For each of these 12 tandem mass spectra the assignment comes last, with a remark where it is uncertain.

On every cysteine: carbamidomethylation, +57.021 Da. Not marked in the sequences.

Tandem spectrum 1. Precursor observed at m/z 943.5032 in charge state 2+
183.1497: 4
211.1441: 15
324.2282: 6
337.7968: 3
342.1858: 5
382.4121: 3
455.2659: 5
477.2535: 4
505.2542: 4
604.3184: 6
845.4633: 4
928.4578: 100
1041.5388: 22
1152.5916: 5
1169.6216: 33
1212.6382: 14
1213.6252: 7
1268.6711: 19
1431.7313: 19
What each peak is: {"y12": 928.4578, "y13 +L": 1041.5388, "y15 +VQ": 1268.6711, "y16 +Y": 1431.7313, "b2 +LP": 211.1441, "b3 +L": 324.2282, "b4 +M": 455.2659, "b7 +YVQ": 845.4633, "y4-H2O": 342.1858, "a2": 183.1497, "internal PLMYV": 604.3184}
Candidates: {"LPLMYVQLPTGGGAGAGAGR": "fairly confident, 90%"}
PTMs: none
Calculated monoisotopic mass: 1884.9880 Da
Mass error: +2.0 ppm
Species: Trichoplusia ni

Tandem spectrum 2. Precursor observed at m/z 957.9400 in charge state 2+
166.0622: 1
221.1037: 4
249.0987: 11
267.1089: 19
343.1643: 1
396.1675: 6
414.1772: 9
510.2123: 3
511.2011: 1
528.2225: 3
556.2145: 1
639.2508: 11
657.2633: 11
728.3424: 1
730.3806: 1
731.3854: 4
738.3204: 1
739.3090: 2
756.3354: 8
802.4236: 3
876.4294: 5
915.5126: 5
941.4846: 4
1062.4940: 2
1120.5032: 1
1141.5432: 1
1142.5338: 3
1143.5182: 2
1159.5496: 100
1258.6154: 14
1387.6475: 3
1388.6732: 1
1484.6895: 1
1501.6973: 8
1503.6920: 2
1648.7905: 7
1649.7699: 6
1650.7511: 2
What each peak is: {"y7": 876.4294, "y9 +GE": 1062.4940, "y10 +P": 1159.5496, "y11 +V": 1258.6154, "y12 +E": 1387.6475, "y13 +N": 1501.6973, "y14 +F": 1648.7905, "b2 +EH": 267.1089, "b3 +F": 414.1772, "b4 +N": 528.2225, "b5 +E": 657.2633, "b6 +V": 756.3354, "y10-H2O": 1141.5432, "y10-NH3": 1142.5338, "y13-NH3": 1484.6895, "b2-H2O": 249.0987, "b3-H2O": 396.1675, "b4-H2O": 510.2123, "b4-NH3": 511.2011, "b5-H2O": 639.2508, "b6-H2O": 738.3204, "b6-NH3": 739.3090, "internal NEV": 343.1643}
Candidates: {"EHFNEVPGEWQQATSR": "fairly confident, 90%"}
PTMs: none
Calculated monoisotopic mass: 1913.8656 Da
Mass error: -0.1 ppm
Species: Trichoplusia ni

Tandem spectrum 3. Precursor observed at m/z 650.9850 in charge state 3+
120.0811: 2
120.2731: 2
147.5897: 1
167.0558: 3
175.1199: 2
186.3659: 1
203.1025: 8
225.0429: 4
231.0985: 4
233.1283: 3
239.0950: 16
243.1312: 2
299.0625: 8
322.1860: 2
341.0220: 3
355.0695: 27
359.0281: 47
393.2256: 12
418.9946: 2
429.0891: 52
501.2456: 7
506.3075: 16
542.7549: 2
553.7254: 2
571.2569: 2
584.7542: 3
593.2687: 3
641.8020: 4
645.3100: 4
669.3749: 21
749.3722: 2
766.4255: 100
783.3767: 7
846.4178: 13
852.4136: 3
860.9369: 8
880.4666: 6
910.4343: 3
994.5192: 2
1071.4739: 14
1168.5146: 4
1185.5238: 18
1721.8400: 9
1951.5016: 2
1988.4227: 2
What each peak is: {"y1 +R": 175.1199, "y2 +F": 322.1860, "y3 +A": 393.2256, "y4 +L": 506.3075, "y5 +Y": 669.3749, "y6 +P": 766.4255, "y7 +N": 880.4666, "y8 +N": 994.5192, "y15²⁺": 860.9369, "b2 +TE": 231.0985, "b4 +NR": 501.2456, "b7 +PGQ": 783.3767, "b10 +SSN": 1071.4739, "b11 +N": 1185.5238, "b11²⁺": 593.2687, "b12²⁺ +P": 641.8020, "y15-NH3²⁺": 852.4136, "b11-NH3": 1168.5146, "b11-NH3²⁺": 584.7542, "a2": 203.1025, "precursor-NH3³⁺": 645.3100, "F immonium": 120.0811}
Candidates: {"TENRPGQSSNNPYLAFR": "confident, 99%"}
PTMs: none
Calculated monoisotopic mass: 1949.9344 Da
Mass error: -0.6 ppm

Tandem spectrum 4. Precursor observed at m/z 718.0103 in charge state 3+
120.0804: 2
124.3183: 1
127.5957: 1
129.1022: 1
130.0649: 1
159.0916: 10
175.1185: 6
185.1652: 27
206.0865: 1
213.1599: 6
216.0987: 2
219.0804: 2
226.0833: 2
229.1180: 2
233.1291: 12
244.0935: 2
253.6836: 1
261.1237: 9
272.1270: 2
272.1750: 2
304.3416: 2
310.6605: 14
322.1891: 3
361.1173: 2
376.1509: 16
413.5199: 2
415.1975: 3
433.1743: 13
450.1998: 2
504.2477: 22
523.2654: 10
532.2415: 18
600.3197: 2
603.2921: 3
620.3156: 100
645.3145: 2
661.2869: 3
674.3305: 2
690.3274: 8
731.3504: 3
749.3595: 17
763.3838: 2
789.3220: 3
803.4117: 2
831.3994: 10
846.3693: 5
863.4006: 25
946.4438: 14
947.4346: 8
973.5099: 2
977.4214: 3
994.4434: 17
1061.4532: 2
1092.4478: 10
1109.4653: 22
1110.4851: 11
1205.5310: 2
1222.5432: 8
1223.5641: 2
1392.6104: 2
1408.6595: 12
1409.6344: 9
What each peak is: {"y1 +R": 175.1185, "y2 +F": 322.1891, "y4 +SN": 523.2654, "y5 +P": 620.3156, "y5²⁺": 310.6605, "y6 +E": 749.3595, "y7 +N": 863.4006, "y8 +M": 994.4434, "y9 +D": 1109.4653, "y10 +L": 1222.5432, "y11 +W": 1408.6595, "b2 +LV": 213.1599, "b6": 645.3145, "y5-NH3": 603.2921, "y6-H2O": 731.3504, "y7-NH3": 846.3693, "y8-NH3": 977.4214, "y9-NH3": 1092.4478, "y10-NH3": 1205.5310, "a2": 185.1652, "internal NE-CO": 216.0987, "internal NE-H2O": 226.0833, "internal LD": 229.1180, "internal PY-CO": 233.1291, "internal NE": 244.0935, "internal PY": 261.1237, "internal DMN": 361.1173, "internal PYD": 376.1509, "internal WLD": 415.1975, "internal PYDG": 433.1743, "internal PYDGV": 532.2415, "F immonium": 120.0804, "W immonium": 159.0916}
Candidates: {"LVPYDGVWLDMNEPSNFR": "confident, 99%"}
PTMs: none
Calculated monoisotopic mass: 2151.0095 Da
Mass error: -0.2 ppm
Species: Trichoplusia ni

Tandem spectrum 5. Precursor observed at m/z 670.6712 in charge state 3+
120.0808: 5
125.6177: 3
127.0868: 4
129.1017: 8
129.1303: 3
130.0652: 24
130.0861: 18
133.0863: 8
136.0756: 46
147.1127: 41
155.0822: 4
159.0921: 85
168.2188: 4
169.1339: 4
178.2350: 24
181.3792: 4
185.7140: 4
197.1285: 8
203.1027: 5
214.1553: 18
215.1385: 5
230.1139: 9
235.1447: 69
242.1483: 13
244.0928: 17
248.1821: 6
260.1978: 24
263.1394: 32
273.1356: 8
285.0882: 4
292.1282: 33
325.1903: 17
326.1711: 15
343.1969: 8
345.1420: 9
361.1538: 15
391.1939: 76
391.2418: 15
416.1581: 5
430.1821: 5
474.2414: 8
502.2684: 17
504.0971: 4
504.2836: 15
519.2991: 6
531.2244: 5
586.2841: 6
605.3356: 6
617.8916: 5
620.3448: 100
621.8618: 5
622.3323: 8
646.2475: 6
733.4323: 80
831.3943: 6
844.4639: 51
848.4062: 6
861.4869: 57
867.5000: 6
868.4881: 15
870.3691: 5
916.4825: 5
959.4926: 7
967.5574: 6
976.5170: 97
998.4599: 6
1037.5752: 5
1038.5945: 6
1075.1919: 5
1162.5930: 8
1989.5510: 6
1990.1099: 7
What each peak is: {"y1 +K": 147.1127, "y2 +L": 260.1978, "y3 +M": 391.2418, "y4 +Q": 519.2991, "y5 +T": 620.3448, "y6 +L": 733.4323, "y7 +Q": 861.4869, "y8 +D": 976.5170, "y9 +W": 1162.5930, "b2 +VY": 263.1394, "b3 +Q": 391.1939, "b4 +I": 504.2836, "b5 +T": 605.3356, "b7 +EN": 848.4062, "y1-H2O": 129.1017, "y1-NH3": 130.0861, "y4-NH3": 502.2684, "y7-NH3": 844.4639, "y8-NH3": 959.4926, "b7-NH3": 831.3943, "a2": 235.1447, "internal IT-H2O": 197.1285, "internal QI-CO": 214.1553, "internal IT": 215.1385, "internal TQ": 230.1139, "internal QI": 242.1483, "internal EN": 244.0928, "internal YQ": 292.1282, "internal QIT-H2O": 325.1903, "internal QIT": 343.1969, "internal TEN": 345.1420, "internal TQM": 361.1538, "internal NWD": 416.1581, "internal LTQM": 474.2414, "internal TENW": 531.2244, "Y immonium": 136.0756, "W immonium": 159.0921}
Candidates: {"VYQITENWDQLTQMLK": "confident, 99%"}
PTMs: none
Calculated monoisotopic mass: 2008.9928 Da
Mass error: -0.5 ppm
Species: Trichoplusia ni

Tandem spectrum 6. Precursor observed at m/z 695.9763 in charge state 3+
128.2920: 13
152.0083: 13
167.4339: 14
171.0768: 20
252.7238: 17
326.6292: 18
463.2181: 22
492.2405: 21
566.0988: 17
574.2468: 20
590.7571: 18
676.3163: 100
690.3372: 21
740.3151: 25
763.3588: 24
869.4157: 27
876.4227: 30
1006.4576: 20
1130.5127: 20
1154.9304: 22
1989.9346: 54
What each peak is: {"y4": 492.2405, "y6 +TM(+15.99)": 740.3151, "b8": 869.4157, "b10 +FN": 1130.5127, "y7-CH4SO": 763.3588, "b2-H2O": 171.0768}
Candidates: {"STTPRPDNFNESTM(+15.99)TESR": "tentative, 60%"}

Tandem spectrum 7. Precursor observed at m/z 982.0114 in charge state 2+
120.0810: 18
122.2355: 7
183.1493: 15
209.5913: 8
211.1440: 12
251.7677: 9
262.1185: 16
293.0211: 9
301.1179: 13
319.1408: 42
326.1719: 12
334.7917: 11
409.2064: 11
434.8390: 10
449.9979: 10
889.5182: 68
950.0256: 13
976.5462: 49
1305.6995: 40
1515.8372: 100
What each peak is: {"y8": 889.5182, "y9 +S": 976.5462, "y12 +DTI": 1305.6995, "y14 +PI": 1515.8372, "b2 +FN": 262.1185, "b3 +G": 319.1408, "internal PI-CO": 183.1493, "internal PI": 211.1440, "internal PID": 326.1719, "F immonium": 120.0810}
Candidates: {"FNGEPIDTISPTLGFNIK": "fairly confident, 90%"}
PTMs: none
Calculated monoisotopic mass: 1962.0098 Da
Mass error: -0.8 ppm

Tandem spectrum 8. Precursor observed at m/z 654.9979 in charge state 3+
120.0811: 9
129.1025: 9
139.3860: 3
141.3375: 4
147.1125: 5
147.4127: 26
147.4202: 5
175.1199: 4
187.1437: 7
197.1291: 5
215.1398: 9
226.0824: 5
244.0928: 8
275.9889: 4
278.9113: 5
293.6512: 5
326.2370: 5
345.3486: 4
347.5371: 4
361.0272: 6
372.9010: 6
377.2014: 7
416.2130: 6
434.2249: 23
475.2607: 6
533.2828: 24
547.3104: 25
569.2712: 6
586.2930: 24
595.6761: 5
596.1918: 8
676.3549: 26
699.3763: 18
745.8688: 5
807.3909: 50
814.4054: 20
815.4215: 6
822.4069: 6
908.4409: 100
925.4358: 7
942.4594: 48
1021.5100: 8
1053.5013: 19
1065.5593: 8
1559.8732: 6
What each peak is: {"y1 +K": 147.1125, "y3 +TE": 377.2014, "y4 +G": 434.2249, "y5 +L": 547.3104, "y6 +E": 676.3549, "y7 +M": 807.3909, "y8 +T": 908.4409, "y9 +L": 1021.5100, "b5": 586.2930, "b5²⁺": 293.6512, "b6 +I": 699.3763, "b7 +D": 814.4054, "b8 +Q": 942.4594, "y1-H2O": 129.1025, "y4-H2O": 416.2130, "b5-NH3": 569.2712, "b8-NH3": 925.4358, "internal LT-CO": 187.1437, "internal LT-H2O": 197.1291, "internal LT": 215.1398, "internal DQ": 244.0928}
Candidates: {"KSQNQIDQLTMELGTEK": "confident, 99%"}
PTMs: none
Calculated monoisotopic mass: 1961.9728 Da
Mass error: -0.5 ppm

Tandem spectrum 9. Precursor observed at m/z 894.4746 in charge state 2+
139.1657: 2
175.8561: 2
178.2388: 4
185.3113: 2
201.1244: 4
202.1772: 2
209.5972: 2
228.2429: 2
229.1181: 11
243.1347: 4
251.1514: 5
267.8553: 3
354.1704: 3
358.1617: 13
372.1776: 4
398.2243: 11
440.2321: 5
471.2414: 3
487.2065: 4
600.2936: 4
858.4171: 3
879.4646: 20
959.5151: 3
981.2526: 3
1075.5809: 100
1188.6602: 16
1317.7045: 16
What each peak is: {"y8": 879.4646, "y8²⁺": 440.2321, "y10 +PV": 1075.5809, "y11 +I": 1188.6602, "y12 +E": 1317.7045, "b2 +VE": 229.1181, "b3 +E": 358.1617, "b4 +I": 471.2414, "b5 +E": 600.2936, "a2": 201.1244, "internal EI": 243.1347, "internal EEI": 372.1776}
Candidates: {"VEEIEIPVPWGHVAGR": "fairly confident, 90%"}
PTMs: none
Calculated monoisotopic mass: 1786.9366 Da
Mass error: -1.1 ppm

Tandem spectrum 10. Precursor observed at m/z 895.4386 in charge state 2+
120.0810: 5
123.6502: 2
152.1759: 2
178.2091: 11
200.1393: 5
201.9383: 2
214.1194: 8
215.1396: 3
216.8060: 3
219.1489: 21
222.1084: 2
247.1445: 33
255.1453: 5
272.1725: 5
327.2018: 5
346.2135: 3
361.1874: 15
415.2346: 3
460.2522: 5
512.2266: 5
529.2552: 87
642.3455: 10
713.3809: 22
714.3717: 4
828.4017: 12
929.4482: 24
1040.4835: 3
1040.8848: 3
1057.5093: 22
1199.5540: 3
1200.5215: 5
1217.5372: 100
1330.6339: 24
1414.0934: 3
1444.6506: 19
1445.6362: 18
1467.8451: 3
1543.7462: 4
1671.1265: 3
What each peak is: {"y2 +PR": 272.1725, "y4 +PC": 529.2552, "y5 +I": 642.3455, "y6 +A": 713.3809, "y7 +D": 828.4017, "y8 +T": 929.4482, "y9 +Q": 1057.5093, "y10 +C": 1217.5372, "y11 +I": 1330.6339, "y12 +N": 1444.6506, "y13 +V": 1543.7462, "b2 +VF": 247.1445, "b3 +V": 346.2135, "b4 +N": 460.2522, "y2-NH3": 255.1453, "y4-NH3": 512.2266, "y9-NH3": 1040.4835, "y10-NH3": 1200.5215, "a2": 219.1489, "internal VN": 214.1194, "internal VNI": 327.2018, "internal FVN": 361.1874, "F immonium": 120.0810}
Candidates: {"VFVNICQTDAIPCPR": "confident, 99%"}
PTMs: only the fixed ones
Calculated monoisotopic mass: 1788.8651 Da
Mass error: -1.4 ppm
Species: Trichoplusia ni

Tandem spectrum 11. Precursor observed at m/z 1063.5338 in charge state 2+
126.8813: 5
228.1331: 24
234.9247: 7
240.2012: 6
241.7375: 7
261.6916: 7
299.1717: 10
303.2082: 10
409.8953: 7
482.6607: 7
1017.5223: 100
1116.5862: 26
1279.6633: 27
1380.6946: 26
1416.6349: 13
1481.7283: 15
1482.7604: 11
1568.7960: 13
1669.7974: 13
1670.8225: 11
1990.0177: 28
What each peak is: {"y9": 1017.5223, "y10 +V": 1116.5862, "y11 +Y": 1279.6633, "y12 +T": 1380.6946, "y13 +T": 1481.7283, "y14 +S": 1568.7960, "y15 +T": 1669.7974, "b2 +NL": 228.1331, "b3 +A": 299.1717}
Candidates: {"NLASATSTTYVPEVSSETIR": "fairly confident, 90%"}
PTMs: none
Calculated monoisotopic mass: 2125.0539 Da
Mass error: -0.4 ppm
Species: Trichoplusia ni

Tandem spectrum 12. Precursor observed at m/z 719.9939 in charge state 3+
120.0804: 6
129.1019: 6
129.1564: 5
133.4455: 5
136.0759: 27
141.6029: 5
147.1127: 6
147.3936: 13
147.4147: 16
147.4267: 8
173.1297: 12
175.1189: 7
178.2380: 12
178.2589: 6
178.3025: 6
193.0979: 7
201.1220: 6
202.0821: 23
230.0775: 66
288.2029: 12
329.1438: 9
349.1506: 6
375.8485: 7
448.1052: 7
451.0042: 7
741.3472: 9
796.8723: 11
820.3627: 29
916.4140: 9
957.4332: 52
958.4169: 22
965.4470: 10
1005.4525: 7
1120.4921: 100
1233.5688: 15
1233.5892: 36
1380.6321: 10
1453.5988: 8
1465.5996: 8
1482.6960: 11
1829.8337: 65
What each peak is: {"y1 +R": 175.1189, "y2 +L": 288.2029, "y6": 820.3627, "y8 +YH": 1120.4921, "y9 +L": 1233.5688, "y10 +F": 1380.6321, "y11²⁺ +T": 741.3472, "y14 +GYQ": 1829.8337, "b2 +ND": 230.0775, "b3 +V": 329.1438, "a2": 202.0821, "internal GYQ": 349.1506, "F immonium": 120.0804, "Y immonium": 136.0759}
Candidates: {"NDVGYQTFLYHNECELR": "confident, 99%"}
PTMs: only the fixed ones
Calculated monoisotopic mass: 2156.9586 Da
Mass error: +0.6 ppm

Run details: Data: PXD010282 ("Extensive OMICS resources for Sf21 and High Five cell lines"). The study covers Spodoptera frugiperda and Trichoplusia ni. The enzyme used for digestion was trypsin. Fragment peaks have been charge-reduced to 1+ wherever their charge could be determined.